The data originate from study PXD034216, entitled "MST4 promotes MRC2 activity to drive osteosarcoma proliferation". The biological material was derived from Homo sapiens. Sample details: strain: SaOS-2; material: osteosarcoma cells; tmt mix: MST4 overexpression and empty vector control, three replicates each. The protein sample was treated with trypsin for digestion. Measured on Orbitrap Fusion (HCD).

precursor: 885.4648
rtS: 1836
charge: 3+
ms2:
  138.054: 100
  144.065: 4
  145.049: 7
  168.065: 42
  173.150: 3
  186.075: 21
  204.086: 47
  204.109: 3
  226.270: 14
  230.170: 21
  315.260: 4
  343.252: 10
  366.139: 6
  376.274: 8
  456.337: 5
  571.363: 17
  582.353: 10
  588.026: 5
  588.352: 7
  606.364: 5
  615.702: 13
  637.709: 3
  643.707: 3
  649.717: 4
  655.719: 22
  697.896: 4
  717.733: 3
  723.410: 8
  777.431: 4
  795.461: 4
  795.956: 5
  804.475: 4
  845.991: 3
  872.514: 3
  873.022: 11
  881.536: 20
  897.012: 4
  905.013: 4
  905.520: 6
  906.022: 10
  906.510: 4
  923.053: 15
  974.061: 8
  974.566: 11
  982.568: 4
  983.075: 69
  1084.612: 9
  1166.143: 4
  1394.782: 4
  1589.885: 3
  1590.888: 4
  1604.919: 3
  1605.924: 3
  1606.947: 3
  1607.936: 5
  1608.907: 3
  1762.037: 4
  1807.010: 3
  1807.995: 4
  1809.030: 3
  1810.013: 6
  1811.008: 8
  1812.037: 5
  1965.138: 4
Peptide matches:
1. (+229.16)-LIDNN(+892.32)K(+229.16)TEK(+229.16) (prob. 0.90)
Precursor mass error: -1.9 ppm; From protein: Prosaposin (PSAP, P07602); Species: Homo sapiens; Precursor neutral mass: 2653.373 Da
Peak annotations: 138.054 = HexNAc fragment oxonium, 144.065 = HexNAc fragment oxonium, 168.065 = HexNAc-2H2O oxonium, 186.075 = HexNAc-H2O oxonium, 204.086 = HexNAc oxonium, 230.170 = tag ion, 315.260 = a1, 343.252 = b1, 366.139 = HexHexNAc oxonium, 376.274 = y1, 456.337 = b2, 571.363 = b3, 588.026 = Y0+++, 588.352 = y3-H2O, 606.364 = y3, 655.719 = Y1+++, 723.410 = Y2+++, 777.431 = Y3+++, 881.536 = Y0++, 983.075 = Y1++, 1084.612 = Y2++, 1965.138 = Y1